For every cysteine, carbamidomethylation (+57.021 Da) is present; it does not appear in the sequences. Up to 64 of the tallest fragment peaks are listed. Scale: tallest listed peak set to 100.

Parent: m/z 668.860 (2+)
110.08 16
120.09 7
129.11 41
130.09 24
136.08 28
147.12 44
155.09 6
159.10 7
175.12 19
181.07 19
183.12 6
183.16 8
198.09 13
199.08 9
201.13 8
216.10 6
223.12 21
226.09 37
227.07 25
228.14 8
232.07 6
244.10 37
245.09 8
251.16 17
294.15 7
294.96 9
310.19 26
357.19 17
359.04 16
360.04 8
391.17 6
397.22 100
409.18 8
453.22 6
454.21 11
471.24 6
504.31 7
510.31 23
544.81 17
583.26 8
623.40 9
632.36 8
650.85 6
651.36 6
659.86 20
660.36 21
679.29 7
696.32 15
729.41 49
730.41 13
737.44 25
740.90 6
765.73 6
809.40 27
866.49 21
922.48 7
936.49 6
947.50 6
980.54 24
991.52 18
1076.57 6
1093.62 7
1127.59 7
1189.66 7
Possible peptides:
* QDLNKN[Deamidated]LISYK (prob. 85%)
* another sequence or form (prob. 15%)
PTMs: deamidation on N6 | Molecular formula: C59H97N15O20 | Calculated mass: 1335.7034 Da | From protein: FRAS1-related extracellular matrix protein 3 (FREM3, P0C091) | Location: 1599-1609 | Organism: Homo sapiens | Measured neutral mass: 1335.705 Da | Order not fixed by the main ion series: Q1-D2, K5-K11
Fragment ions:
y8	980.54
y7	866.49
parent-H2O 2+ M+1	660.36
parent-H2O 2+	659.86
b6-H2O	696.32
y9	1093.62
b8-H2O	922.48

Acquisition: This sample is of Homo sapiens origin. Digestion: trypsin. Ions fragmented via HCD.